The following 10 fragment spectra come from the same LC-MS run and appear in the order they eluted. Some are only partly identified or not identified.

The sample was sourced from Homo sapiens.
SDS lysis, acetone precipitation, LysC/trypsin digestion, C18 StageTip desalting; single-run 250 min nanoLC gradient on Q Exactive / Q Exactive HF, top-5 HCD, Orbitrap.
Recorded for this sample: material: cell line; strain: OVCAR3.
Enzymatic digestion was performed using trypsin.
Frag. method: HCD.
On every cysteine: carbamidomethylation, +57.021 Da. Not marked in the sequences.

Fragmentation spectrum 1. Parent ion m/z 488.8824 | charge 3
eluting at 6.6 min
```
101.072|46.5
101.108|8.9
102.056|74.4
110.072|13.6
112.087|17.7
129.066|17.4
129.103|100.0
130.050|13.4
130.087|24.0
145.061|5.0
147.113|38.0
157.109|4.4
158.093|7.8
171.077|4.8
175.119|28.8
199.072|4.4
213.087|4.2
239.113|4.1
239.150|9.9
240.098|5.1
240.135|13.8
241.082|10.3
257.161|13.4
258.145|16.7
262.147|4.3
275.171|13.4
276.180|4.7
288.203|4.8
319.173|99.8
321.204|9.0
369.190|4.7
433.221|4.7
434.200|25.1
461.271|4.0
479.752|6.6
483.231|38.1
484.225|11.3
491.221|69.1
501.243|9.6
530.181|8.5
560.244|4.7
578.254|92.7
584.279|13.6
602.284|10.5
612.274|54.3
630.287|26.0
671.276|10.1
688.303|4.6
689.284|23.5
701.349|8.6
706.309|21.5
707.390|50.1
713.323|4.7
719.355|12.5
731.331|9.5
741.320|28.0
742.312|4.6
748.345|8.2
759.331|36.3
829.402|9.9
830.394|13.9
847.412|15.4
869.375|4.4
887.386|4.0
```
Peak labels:
175.12	y1 +R
262.15	y2 +S
319.17	y3 +G
434.20	y4 +D
491.22	y5 +G
578.25	y6 +S
706.31	y7 +Q
501.24	b4
630.29	b5 +E
759.33	b6 +E
887.39	b7 +Q
157.11	y1-18
158.09	y1-17
560.24	y6-18
688.30	y7-18
689.28	y7-17
213.09	b2-18
369.19	b3-18
483.23	b4-18
612.27	b5-18
741.32	b6-18
869.38	b7-18
102.06	a1
731.33	a6
145.06	SG internal
101.07	imm. Q
112.09	imm. R-17
Best hit: ETRNEEQSGDGSR, probability 65% or Q(+0.98)TRNEEQSGDGSR, probability 20% or QTRN(+0.98)EEQSGDGSR, probability 5%

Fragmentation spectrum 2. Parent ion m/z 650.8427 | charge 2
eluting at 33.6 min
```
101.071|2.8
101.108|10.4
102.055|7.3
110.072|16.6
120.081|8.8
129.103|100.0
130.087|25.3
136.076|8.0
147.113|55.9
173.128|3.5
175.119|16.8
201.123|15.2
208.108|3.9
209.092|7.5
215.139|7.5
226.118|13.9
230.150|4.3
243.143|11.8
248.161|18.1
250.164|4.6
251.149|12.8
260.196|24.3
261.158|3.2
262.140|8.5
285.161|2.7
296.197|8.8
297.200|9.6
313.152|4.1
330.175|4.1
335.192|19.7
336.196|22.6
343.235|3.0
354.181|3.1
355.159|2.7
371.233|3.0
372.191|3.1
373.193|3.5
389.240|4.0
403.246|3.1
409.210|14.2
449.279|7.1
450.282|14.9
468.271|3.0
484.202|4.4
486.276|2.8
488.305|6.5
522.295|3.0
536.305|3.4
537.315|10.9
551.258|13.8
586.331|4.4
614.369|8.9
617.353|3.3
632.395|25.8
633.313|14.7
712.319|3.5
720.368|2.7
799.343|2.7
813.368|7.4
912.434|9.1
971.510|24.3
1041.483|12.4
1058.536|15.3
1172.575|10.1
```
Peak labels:
147.11	y1 +K
260.20	y2 +L
389.24	y3 +E
488.31	y4 +V
617.35	y5 +E
971.51	y8 +PQE
1058.54	y9 +S
1172.58	y10 +N
243.14	b2 +KN
330.18	b3 +S
813.37	b7
912.43	b8 +V
1041.48	b9 +E
129.10	y1-18
130.09	y1-17
371.23	y3-18
226.12	b2-17
313.15	b3-17
101.11	a1
355.16	PQE internal
484.20	PQEE internal
101.07	imm. Q
102.06	imm. E
Best hit: KNSPQEEVELK, probability 99%
Modified residues: none | Explained intensity: 51%

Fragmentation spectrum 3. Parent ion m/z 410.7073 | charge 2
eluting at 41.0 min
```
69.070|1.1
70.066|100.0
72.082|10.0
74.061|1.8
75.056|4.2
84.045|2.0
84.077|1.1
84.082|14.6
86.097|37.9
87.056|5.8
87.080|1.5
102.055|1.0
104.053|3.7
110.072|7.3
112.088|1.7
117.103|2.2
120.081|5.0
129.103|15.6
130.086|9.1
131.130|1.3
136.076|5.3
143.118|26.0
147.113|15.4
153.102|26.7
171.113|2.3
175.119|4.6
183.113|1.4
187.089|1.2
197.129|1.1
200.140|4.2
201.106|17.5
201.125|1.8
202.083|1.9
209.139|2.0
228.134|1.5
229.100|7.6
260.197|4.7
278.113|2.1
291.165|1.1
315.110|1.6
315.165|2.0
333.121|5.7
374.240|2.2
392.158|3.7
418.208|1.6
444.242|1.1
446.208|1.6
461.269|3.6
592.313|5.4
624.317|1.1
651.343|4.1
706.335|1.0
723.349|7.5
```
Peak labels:
147.11	y1 +K
260.20	y2 +L
374.24	y3 +N
461.27	y4 +S
592.31	y5 +M
723.35	y6 +M
229.10	b2 +PM
129.10	y1-18
130.09	y1-17
444.24	y4-17
706.34	y6-17
201.11	a2
200.14	NL-28 internal
202.08	SN internal
228.13	NL internal
315.11	MSN-18 internal
315.17	SNL internal
333.12	MSN internal
446.21	MSNL internal
70.07	imm. P
84.08	imm. K-17
86.10	imm. L/I
87.06	imm. N
104.05	imm. M
Best hit: PMMSNLK, probability 99%
Modified residues: none | Explained intensity: 68%

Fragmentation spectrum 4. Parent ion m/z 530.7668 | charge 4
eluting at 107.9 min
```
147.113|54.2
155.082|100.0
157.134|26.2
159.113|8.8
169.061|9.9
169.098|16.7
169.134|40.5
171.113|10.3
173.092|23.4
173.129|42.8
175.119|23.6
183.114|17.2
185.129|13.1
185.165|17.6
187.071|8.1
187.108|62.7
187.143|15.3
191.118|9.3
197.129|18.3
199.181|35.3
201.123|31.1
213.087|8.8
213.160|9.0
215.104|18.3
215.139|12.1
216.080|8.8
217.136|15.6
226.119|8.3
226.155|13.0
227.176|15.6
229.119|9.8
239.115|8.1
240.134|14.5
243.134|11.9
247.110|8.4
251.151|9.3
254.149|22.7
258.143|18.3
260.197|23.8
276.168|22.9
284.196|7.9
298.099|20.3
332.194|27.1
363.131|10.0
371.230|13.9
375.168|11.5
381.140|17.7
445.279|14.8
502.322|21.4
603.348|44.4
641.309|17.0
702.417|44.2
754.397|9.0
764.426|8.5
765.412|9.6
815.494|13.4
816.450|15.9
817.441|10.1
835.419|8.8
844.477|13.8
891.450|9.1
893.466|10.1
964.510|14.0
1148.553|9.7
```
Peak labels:
147.11	y1 +K
332.19	y3 +GQ
445.28	y4 +I
603.35	y6 +SA
702.42	y7 +V
815.49	y8 +L
155.08	b2 +GP
254.15	b3 +V
258.14	y2-17
226.16	a3
371.23	LVSA internal
Best hit: GPVTALCHCN(+0.98)GHLVSAIGQK, probability 90%
Modified residues: deamidation on N10 | Explained intensity: 30%

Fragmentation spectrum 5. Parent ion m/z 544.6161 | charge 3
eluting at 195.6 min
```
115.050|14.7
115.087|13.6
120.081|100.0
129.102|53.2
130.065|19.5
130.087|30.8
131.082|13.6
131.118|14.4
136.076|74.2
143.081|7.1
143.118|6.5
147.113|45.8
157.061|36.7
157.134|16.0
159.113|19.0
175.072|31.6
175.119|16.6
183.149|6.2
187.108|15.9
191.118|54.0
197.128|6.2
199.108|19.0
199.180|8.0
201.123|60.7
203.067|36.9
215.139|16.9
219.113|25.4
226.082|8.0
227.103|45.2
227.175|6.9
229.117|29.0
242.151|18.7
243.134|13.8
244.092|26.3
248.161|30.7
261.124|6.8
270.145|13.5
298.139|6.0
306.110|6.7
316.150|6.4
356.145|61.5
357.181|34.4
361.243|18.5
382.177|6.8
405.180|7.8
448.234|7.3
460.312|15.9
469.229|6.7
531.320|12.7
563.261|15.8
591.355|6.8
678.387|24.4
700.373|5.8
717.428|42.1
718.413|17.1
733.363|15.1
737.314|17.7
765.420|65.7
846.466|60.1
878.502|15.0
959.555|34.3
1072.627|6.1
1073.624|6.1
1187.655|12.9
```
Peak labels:
147.11	y1 +K
531.32	y4 +RLD
717.43	y6 +SV
846.47	y7 +E
959.56	y8 +L
1072.63	y9 +L
1187.66	y10 +D
203.07	b2 +SD
316.15	b3 +I
129.10	y1-18
130.09	y1-17
298.14	b3-18
175.07	a2
1073.62	y9 isotope
Best hit: SDIQDLLESVRLDK selected as M+1, probability 45% or SDIQ(+0.98)DLLESVRLDK, probability 40%
The 1 Da shift has two readings: isotope or deamidation.

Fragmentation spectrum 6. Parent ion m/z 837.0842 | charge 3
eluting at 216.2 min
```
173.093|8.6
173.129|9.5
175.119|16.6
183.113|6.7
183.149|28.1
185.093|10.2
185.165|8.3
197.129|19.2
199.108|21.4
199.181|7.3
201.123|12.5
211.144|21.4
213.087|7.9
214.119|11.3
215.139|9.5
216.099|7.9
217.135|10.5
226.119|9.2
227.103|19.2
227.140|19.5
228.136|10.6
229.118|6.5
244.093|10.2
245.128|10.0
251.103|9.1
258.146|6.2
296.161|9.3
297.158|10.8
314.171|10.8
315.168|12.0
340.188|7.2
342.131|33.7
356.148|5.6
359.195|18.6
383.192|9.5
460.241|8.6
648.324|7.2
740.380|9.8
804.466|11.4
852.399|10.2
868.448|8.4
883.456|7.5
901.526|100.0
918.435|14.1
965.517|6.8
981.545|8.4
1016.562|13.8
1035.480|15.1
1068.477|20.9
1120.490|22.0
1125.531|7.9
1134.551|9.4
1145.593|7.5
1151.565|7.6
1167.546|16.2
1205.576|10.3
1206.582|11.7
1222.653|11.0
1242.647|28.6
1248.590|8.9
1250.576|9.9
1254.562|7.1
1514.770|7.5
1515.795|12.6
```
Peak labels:
175.12	y1 +R
804.47	y7
901.53	y8 +P
1145.59	y10 +ED
1242.65	y11 +P
314.17	b3 +(+42.01)-GLT
296.16	b3-18
1250.58	b11-17
226.12	PGA internal
342.13	PED internal
Best hit: (+42.01)-GLTMLDHEQVTPEDPGAQFLIR, probability 90%
Modified residues: acetylation on the N-terminus | Explained intensity: 28%

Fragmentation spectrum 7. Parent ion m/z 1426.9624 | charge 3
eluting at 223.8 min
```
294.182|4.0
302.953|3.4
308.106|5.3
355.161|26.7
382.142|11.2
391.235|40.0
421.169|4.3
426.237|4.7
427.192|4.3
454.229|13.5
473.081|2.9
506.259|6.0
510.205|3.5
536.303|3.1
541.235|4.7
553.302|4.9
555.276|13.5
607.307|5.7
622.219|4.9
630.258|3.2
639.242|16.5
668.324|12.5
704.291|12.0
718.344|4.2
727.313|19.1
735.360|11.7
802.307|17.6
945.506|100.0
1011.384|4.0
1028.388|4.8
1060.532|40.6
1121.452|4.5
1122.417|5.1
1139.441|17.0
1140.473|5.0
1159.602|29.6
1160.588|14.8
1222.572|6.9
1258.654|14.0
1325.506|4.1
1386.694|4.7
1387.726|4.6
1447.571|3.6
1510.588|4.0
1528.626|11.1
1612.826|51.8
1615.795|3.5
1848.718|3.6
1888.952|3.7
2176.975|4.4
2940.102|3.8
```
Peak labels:
294.18	y2 +FK
391.24	y3 +P
506.26	y4 +D
607.31	y5 +T
735.36	y6 +Q
945.51	y8 +PI
1060.53	y9 +D
1159.60	y10 +V
1258.65	y11 +V
1612.83	y14 +PEQ
382.14	b3 +M(+15.99)AY
510.21	b4 +Q
639.24	b5 +E
802.31	b6 +Y
1528.63	b12
718.34	y6-17
622.22	b5-17
1325.51	b11-17
1510.59	b12-18
308.11	FC internal
355.16	QPE internal
421.17	YQE internal
427.19	PNSQ internal
454.23	PEQV internal
541.24	PNSQN internal
553.30	PEQVV internal
555.28	PIQTD internal
668.32	PEQVVD internal
704.29	PEDTNF internal
727.31	PNSQNW internal
Best hit: M(+15.99)AYQEYPNSQNWPEDTNFCFQPEQVVDPIQTDPFK, probability 90%
Modified residues: oxidation on M1 | Explained intensity: 82%

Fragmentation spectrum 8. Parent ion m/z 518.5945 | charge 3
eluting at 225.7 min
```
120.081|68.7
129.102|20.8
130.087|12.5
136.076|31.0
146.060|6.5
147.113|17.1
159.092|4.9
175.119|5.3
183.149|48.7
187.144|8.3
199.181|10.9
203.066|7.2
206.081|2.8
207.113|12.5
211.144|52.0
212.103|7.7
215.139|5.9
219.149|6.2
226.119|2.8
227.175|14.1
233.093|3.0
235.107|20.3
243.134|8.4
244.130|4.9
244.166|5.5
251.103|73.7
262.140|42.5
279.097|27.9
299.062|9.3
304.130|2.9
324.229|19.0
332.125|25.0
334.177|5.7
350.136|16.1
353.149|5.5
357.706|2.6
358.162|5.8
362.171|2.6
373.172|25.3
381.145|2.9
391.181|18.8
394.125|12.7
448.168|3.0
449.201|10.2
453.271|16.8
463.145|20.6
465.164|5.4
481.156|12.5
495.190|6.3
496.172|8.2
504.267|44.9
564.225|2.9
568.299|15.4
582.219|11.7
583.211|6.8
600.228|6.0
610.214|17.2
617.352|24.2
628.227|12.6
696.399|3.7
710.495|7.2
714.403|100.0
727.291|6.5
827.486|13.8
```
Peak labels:
147.11	y1 +K
262.14	y2 +D
391.18	y3 +E
504.27	y4 +L
617.35	y5 +L
714.40	y6 +P
357.71	y6^2+
827.49	y7 +L
279.10	b2 +DY
394.13	b3 +D
481.16	b4 +S
628.23	b5 +F
727.29	b6 +V
129.10	y1-18
130.09	y1-17
244.13	y2-18
373.17	y3-18
696.40	y6-18
463.15	b4-18
610.21	b5-18
251.10	a2
600.23	a5
183.15	LP-28 internal
199.18	LL-28 internal
203.07	DS internal
207.11	SF-28 internal
211.14	LP internal
215.14	LE-28 internal
227.18	LL internal
235.11	SF internal
243.13	LE internal
324.23	LPL internal
332.13	DSF-18 internal
334.18	SFV internal
350.14	DSF internal
358.16	LED internal
449.20	DSFV internal
453.27	PLLE internal
568.30	PLLED internal
120.08	imm. F
136.08	imm. Y
Best hit: DYDSFVLPLLEDK, probability 90%
Modified residues: none | Explained intensity: 88%

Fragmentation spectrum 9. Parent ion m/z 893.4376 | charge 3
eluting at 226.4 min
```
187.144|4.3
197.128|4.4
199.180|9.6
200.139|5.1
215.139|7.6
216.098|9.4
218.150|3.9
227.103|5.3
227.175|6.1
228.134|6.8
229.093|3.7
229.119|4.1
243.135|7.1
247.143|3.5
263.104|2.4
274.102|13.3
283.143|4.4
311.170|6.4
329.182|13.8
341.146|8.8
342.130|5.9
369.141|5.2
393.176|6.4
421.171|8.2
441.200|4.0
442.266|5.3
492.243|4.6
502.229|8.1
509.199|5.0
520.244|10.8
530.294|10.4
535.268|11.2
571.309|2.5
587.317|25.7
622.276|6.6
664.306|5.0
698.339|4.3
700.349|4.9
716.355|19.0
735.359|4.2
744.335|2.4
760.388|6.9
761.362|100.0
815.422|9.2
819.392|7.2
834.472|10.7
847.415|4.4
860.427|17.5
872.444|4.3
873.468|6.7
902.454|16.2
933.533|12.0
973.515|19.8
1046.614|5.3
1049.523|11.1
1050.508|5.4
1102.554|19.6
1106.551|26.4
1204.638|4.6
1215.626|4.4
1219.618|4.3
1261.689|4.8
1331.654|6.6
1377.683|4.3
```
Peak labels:
535.27	y4
664.31	y5 +E
761.36	y6 +P
860.43	y7 +V
973.52	y8 +L
1102.55	y9 +E
1215.63	y10 +L
215.14	b2 +LT
329.18	b3 +N
442.27	b4 +L
571.31	b5 +E
700.35	b6 +E
847.42	b7 +F
744.34	y6-17
197.13	b2-18
311.17	b3-18
187.14	a2
Best hit: LTNLEEFMAANNNLELVPESLCR selected as M+1, probability 55% or LTNLEEFMAAN(+0.98)NNLELVPESLCR, probability 10% or LTNLEEFMAANN(+0.98)NLELVPESLCR, probability 10% or LTNLEEFMAANNN(+0.98)LELVPESLCR, probability 10%

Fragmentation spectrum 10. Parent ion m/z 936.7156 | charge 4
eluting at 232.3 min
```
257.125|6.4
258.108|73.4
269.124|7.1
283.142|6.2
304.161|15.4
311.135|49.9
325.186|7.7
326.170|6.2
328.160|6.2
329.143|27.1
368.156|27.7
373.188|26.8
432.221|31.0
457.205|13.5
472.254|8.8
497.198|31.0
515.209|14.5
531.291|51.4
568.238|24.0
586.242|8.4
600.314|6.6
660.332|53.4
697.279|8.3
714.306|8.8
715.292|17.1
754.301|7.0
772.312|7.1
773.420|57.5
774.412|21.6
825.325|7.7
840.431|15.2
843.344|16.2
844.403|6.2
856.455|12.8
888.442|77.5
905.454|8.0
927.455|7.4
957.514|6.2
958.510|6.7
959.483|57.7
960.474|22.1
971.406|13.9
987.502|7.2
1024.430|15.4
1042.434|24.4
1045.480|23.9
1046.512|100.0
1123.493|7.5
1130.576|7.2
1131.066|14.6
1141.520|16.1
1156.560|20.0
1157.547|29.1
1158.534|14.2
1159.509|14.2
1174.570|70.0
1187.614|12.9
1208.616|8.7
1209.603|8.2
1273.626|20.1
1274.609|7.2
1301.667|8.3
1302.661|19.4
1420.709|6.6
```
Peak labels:
304.16	y2 +ER
432.22	y3 +Q
531.29	y4 +V
660.33	y5 +E
773.42	y6 +L
888.44	y7 +D
959.48	y8 +A
1046.51	y9 +S
1174.57	y10 +Q
1273.63	y11 +V
1420.71	y12 +F
1130.58	y19^2+
1301.67	y22^2+ +TQL
258.11	b2 +EQ
329.14	b3 +A
515.21	b5 +GE
586.24	b6 +A
715.29	b7 +E
772.31	b8 +G
843.34	b9 +A
971.41	b10 +Q
1042.43	b11 +A
1141.52	b12 +V
1156.56	y10-18
1157.55	y10-17
311.14	b3-18
368.16	b4-18
497.20	b5-18
568.24	b6-18
697.28	b7-18
754.30	b8-18
825.33	b9-18
1024.43	b11-18
1123.49	b12-18
257.13	QAG internal
328.16	GAQA internal
373.19	QLM internal
472.25	PQFV internal
600.31	PQFVQ internal
Best hit: EQAGEAEGAQAVTQLMVDRLPQFVQSADLEVQER selected as M+1, probability 80% or EQAGEAEGAQAVTQLMVDRLPQ(+0.98)FVQSADLEVQER, probability 10%